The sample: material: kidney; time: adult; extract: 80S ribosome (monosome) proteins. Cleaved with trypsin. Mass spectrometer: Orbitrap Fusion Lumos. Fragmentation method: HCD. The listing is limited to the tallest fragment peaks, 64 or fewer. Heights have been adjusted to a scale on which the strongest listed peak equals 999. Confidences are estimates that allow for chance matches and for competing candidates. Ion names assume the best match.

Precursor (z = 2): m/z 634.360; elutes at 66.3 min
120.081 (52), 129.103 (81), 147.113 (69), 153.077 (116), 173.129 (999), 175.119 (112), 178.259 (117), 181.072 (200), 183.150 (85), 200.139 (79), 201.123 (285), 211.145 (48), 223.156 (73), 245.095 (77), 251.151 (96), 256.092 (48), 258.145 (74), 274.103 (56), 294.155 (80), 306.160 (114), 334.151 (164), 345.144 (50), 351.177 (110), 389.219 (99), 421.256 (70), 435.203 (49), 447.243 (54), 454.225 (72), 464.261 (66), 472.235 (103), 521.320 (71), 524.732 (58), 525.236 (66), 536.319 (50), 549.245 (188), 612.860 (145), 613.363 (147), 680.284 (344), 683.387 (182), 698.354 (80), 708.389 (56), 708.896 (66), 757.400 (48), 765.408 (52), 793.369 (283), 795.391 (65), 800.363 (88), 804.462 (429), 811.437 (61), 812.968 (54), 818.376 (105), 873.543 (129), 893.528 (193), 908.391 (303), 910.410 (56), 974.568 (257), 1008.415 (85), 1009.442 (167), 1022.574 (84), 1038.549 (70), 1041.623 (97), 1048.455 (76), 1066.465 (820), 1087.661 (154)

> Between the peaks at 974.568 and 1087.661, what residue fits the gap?
Measured gap 113.093 versus residue mass 113.084: a match to leucine or isoleucine (L/I).

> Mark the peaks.
804.462 y7+ | 974.568 y9+ | 181.072 b1+ | 1087.661 y10+ | 153.077 a1+ | 351.177 b3+ | 129.103 y1-H2O+ | 294.155 b2+ | 147.113 y1+ | 464.261 b4+ | 120.081 immonium F

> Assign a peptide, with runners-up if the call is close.
1) (carb)-HLGLPVFNTVK	0.90